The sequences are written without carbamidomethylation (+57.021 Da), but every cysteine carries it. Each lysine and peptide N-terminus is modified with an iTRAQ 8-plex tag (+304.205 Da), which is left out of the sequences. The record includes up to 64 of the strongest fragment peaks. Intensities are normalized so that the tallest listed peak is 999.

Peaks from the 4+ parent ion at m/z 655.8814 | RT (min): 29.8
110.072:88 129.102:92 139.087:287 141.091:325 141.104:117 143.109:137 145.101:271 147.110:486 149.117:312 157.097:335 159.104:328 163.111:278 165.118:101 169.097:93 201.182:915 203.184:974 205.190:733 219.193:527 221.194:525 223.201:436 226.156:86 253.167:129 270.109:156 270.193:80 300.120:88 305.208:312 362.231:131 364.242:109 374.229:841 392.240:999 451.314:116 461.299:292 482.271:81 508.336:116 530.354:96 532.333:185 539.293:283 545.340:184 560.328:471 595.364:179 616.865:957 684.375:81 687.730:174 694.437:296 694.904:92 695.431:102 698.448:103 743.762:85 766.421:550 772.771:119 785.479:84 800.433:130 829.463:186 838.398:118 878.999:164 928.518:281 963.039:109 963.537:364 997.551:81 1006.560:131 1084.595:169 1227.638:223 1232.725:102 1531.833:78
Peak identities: y1 +K 451.314 | y2 +G 508.336 | y3 +S 595.364 | y4 +V 694.437 | y7 +PGD 963.537 | y7^2 482.271 | y9 +LR 1232.725 | y9^2 616.865 | y12 +PSD 1531.833 | y12^2 766.421 | y14^3 +PK 687.730 | y16^3 +PA 743.762 | b1 +S 392.240 | b3 +PA 560.328 | b5^2 +PK 545.340 | b8^2 +PSD 694.904 | a1 364.242 | a2 461.299 | a3 532.333 | internal-PGD 270.109 | internal-PSD 300.120 | internal-PAPK 698.448 | internal-PKPSD 829.463 | intact tag 305.208
Putative IDs:
#1 SPAPKPSDLRPGDVSGK 99%
Elemental formula: C94[13C]21H194N31[15N]3O34
Calculated monoisotopic mass: 2619.5112 Da
Precursor error: -5.6 ppm
Matched intensity: 37%
Neutral mass: 2619.496 Da
Residues whose order the peaks leave open: P2-A3, P4-K5, P6-D8, L9-R10, P11-D13

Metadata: The analysed material came from Capra hircus. Sample conditions: strain: Anhui white goat; material: ovary; itraq mix: prepubertal and pubertal ovaries. Digest: trypsin. Recorded on Q Exactive HF.